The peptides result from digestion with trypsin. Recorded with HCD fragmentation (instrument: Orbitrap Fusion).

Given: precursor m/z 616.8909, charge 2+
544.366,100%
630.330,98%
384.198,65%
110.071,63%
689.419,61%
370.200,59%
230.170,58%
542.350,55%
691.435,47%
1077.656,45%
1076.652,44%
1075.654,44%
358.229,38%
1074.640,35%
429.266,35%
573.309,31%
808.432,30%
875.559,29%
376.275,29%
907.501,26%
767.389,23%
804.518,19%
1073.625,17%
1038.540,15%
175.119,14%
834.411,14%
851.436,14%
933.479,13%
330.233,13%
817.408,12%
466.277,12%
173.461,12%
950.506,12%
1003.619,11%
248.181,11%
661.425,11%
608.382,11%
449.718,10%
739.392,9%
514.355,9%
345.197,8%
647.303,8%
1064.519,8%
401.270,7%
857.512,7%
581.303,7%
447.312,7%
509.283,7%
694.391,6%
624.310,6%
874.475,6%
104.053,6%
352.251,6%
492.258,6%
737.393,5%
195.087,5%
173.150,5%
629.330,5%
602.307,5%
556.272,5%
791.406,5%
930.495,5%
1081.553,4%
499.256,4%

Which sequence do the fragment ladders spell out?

Precursor record: m/z 616.8909 | charge 2+ | neutral mass 1231.767 Da.

y series (read from the C-terminus; start 19.018, water plus a proton):
y1 376.275: +357.257 = K(+229.16)
y2 447.312: +71.037 = A
y3 544.366: +97.054 = P
y4 691.435: +147.069 = F
y5 804.518: +113.083 = L/I
y6 875.559: +71.041 = A
Gap from the last y ion to MH+: 357.22 = Q with the terminal +229.16

The b series is read from the N-terminus and starts from a proton (1.007):
b1 358.229: +357.222 = Q with the terminal +229.16
b2 429.266: +71.037 = A
b3 542.350: +113.084 = L/I
b4 689.419: +147.069 = F
b6 857.512: +168.093 = a gap consistent with A + P
End of the b ladder to MH+ - H2O: 357.25 = K(+229.16)

Spectrum assigned to [TMT6plex]-QALFPAK[TMT6plex] (calc. 1231.769 Da). These steps cannot tell L from I.

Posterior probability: 0.99
Marked peaks: [(544.366, "y3"), (689.419, "b4"), (230.170, "whole tag"), (542.350, "b3"), (691.435, "y4"), (358.229, "b1"), (429.266, "b2"), (875.559, "y6"), (376.275, "y1"), (804.518, "y5"), (330.233, "a1"), (661.425, "a4"), (608.382, "p-NH3++"), (514.355, "a3"), (401.270, "a2"), (857.512, "b6"), (447.312, "y2")]